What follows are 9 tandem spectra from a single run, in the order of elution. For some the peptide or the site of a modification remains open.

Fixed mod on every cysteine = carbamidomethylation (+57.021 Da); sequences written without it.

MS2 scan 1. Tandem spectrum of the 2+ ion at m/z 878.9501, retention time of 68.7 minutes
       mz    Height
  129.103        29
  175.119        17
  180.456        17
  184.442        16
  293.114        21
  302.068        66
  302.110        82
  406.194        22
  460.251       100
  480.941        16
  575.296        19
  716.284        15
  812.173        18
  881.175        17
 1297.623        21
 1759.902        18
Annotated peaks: 460.251 y4; 406.194 b3; 293.114 b2; 1297.623 b11; 175.119 y1
Candidate peptides:
  EYLVEIQGHIDPSTR (prob. 0.65)
  another sequence or form (prob. 0.35)

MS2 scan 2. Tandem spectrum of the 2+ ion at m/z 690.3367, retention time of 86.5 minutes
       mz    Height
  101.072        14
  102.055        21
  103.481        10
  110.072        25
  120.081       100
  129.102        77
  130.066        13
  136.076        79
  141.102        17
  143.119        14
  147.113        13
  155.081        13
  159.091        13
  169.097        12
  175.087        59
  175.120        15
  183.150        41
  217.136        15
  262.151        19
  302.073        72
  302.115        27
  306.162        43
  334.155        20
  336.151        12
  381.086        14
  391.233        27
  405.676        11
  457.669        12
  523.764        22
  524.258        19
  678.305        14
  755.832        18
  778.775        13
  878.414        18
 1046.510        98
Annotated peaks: 120.081 imm(F); 1046.510 y10; 306.162 a2; 523.764 y10^2; 334.155 b2; 262.151 y2; 878.414 y8; 175.120 y1; 678.305 y6; 159.091 imm(W)
Candidate peptides:
  FWPASIVDSDSR (prob. 0.55)
  another sequence or form (prob. 0.45)

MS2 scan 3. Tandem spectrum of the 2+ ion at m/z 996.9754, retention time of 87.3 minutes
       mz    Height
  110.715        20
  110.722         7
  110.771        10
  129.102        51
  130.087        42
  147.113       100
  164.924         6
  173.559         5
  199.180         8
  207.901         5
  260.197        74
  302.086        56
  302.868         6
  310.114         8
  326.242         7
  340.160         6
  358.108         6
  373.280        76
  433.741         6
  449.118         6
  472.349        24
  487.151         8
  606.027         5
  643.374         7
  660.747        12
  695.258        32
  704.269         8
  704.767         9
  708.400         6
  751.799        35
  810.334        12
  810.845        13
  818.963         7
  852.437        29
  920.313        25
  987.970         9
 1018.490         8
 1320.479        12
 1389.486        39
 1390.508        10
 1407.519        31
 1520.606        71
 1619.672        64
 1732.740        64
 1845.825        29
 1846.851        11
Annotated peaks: none made
Candidate peptides: unknown

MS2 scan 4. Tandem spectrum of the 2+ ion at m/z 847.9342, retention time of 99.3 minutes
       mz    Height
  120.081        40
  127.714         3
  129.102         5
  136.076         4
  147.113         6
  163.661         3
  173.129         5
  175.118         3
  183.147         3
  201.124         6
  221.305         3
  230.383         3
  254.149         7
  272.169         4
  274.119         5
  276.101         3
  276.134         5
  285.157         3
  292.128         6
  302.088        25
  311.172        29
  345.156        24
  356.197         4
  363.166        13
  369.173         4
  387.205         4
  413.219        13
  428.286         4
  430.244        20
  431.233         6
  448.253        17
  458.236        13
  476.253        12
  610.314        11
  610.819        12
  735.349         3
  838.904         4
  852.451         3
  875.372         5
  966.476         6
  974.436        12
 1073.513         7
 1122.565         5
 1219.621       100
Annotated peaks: 1219.621 y11; 120.081 imm(F); 345.156 b4-18; 448.253 a5; 458.236 b5-18; 363.166 b4; 610.819 y11^2+i; 476.253 b5; 610.314 y11^2; 254.149 int. PGV; 966.476 y8; 147.113 y1; 201.124 int. SL; 292.128 int. GFS; 173.129 int. SL-28; 1122.565 y10; 129.102 y1-18; 276.134 b3; 274.119 int. GFS-18; 136.076 imm(Y); 735.349 y6-17
Candidate peptides:
  AGFSLPGVDVDEYVVK (prob. 0.90)

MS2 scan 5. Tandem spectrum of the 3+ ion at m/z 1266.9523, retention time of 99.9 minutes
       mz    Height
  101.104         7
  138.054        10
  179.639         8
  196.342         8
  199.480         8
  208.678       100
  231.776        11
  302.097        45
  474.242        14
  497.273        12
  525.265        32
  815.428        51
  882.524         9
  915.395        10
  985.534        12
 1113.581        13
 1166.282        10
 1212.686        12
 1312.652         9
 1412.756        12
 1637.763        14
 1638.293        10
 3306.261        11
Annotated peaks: none made
Candidate peptides: no reliable match

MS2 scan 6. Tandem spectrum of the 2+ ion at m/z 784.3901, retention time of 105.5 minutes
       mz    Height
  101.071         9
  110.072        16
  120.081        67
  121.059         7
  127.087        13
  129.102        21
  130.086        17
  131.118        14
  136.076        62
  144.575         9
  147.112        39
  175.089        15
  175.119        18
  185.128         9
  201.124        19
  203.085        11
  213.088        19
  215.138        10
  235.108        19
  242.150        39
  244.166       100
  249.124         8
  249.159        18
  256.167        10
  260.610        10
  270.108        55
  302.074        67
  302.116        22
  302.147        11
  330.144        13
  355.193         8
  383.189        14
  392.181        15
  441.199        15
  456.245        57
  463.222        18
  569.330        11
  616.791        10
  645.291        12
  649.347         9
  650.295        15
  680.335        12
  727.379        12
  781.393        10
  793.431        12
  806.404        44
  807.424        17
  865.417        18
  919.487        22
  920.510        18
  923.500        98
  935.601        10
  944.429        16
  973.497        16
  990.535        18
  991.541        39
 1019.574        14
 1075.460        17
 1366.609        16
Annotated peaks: 244.166 y2; 923.500 y8; 120.081 imm(F); 456.245 y4; 270.108 int. GPD; 147.112 y1; 302.116 b3-18; 129.102 y1-18; 235.108 a2; 130.086 y1-17; 645.291 b6; 302.147 int. FGP; 569.330 y5
Candidate peptides:
  DFGPDLPAWIPDPK (prob. 0.70)
  another sequence or form (prob. 0.30)

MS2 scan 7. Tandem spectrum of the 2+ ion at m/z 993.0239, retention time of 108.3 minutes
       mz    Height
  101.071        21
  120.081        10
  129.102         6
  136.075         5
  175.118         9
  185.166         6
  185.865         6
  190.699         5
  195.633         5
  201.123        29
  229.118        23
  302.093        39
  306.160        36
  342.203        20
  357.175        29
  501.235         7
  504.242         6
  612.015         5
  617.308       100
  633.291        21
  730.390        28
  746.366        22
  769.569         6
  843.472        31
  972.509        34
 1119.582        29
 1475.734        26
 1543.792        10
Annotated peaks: none made
Candidate peptides: no reliable match

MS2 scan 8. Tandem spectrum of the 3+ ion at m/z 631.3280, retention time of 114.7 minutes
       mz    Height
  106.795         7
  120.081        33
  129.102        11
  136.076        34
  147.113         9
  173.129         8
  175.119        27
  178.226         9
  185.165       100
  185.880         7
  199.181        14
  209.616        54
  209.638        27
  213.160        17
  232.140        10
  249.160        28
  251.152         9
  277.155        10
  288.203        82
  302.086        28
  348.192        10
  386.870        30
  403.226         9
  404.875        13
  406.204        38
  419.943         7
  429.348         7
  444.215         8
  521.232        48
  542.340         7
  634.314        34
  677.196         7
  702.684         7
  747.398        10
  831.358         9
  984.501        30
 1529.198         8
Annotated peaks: none made
Candidate peptides: no confident match

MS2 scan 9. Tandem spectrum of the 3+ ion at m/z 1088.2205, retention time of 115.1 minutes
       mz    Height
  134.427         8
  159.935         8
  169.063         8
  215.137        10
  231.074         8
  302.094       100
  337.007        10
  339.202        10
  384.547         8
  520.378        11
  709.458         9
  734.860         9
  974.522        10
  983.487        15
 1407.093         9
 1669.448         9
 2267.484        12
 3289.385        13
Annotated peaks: none made
Candidate peptides: none found

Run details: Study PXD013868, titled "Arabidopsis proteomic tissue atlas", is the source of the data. In terms of species, the sample is from Arabidopsis thaliana. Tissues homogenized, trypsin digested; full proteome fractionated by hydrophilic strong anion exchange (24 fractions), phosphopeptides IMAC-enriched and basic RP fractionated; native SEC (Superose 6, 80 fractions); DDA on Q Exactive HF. Experimental condition: strain: Columbia-0; genotype: wild type. Peptides were generated by digestion with trypsin. The spectra come from Q Exactive HF, and fragmentation was by HCD.